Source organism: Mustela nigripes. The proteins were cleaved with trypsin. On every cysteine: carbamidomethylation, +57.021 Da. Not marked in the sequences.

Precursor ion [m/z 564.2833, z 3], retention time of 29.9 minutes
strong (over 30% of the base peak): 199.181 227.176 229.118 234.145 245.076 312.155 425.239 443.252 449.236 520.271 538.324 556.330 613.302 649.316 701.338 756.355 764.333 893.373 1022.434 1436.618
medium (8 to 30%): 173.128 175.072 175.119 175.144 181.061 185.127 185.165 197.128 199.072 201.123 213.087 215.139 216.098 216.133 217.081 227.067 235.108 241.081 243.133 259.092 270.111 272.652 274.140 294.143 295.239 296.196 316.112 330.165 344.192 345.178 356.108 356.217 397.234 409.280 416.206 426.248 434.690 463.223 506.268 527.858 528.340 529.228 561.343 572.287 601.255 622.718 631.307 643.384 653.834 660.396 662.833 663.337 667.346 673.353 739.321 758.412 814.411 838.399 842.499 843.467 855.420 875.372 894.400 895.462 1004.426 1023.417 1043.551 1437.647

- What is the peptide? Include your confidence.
  LIESLIEEDEASQSK [0.99]

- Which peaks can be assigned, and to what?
  234.145 y2, 449.236 y4, 520.271 y5, 649.316 y6, 764.333 y7, 1022.434 y9, 227.176 b2, 356.217 b3, 443.252 b4, 556.330 b5, 216.133 y2-H2O, 344.192 y3-H2O, 345.178 y3-NH3, 631.307 y6-H2O, 875.372 y8-H2O, 1004.426 y9-H2O, 425.239 b4-H2O, 538.324 b5-H2O, 199.181 a2, 528.340 a5, 312.155 int IES-H2O, 316.112 int DEA, 330.165 int IES

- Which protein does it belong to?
  L-lactate dehydrogenase (LOC101679751, M3Z4B4, Mustela putorius), residues 8 to 22; the same sequence is also encoded elsewhere (other genes: 1).

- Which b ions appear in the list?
  b2, b3, b4 and b5.

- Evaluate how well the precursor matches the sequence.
  That is an error of -1.7 ppm, since the calculated m/z is 564.2842.

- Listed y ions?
  y2, y4, y5, y6, y7 and y9.